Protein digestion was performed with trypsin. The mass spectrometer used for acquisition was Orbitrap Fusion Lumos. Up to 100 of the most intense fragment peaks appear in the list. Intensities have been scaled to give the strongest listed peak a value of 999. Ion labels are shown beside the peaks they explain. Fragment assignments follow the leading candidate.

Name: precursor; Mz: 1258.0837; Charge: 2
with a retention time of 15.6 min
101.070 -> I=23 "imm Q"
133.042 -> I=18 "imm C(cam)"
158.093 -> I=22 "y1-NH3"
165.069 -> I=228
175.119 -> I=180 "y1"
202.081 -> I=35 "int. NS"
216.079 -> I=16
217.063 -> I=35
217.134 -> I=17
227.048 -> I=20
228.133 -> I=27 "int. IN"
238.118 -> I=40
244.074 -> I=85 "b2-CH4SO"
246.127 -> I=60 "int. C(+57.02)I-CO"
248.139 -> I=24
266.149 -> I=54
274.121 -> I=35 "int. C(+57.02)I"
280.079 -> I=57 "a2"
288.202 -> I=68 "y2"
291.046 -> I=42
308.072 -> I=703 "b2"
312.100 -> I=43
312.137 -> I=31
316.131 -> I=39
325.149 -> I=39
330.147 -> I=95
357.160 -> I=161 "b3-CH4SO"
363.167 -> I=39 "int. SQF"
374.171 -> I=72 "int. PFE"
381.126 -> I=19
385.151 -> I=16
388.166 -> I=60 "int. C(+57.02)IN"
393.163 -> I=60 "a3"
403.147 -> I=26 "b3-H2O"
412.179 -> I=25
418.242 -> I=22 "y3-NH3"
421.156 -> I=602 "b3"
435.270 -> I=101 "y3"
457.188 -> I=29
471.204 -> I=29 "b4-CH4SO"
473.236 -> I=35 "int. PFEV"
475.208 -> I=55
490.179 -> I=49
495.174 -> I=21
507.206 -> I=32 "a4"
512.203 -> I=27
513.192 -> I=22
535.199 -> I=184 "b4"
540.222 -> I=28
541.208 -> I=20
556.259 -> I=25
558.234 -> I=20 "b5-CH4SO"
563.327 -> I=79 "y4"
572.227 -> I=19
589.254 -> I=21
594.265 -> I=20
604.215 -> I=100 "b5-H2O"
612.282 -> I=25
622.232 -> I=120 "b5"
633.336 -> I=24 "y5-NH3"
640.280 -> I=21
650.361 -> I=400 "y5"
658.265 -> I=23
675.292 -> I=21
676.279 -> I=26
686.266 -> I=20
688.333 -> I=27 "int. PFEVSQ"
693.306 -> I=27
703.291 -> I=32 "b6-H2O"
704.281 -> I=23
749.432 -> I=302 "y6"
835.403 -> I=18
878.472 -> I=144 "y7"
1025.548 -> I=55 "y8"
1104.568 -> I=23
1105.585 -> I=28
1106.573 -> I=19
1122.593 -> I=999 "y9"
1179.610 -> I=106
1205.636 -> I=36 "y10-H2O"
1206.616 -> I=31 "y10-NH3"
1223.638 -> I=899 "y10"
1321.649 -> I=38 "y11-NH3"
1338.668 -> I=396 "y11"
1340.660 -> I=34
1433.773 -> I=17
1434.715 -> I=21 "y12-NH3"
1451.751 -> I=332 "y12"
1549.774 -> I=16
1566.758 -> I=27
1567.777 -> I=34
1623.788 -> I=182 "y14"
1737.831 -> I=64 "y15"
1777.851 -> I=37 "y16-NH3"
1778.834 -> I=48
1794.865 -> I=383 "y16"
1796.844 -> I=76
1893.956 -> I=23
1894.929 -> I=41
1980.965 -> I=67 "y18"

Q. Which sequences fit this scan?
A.
1) M(+15.99)C(+57.02)INSVGNGDIDTPFEVSQFLR | 0.99

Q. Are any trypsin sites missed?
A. Zero.

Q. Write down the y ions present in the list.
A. y1, y2, y3, y4, y5, y6, y7, y8, y9, y10, y11, y12, y14, y15, y16 and y18.

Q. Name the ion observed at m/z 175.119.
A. The peak at m/z 175.119 is the ion y1, which here means the last residue (R), charge 1+.

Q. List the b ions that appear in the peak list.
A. b2, b3, b4 and b5.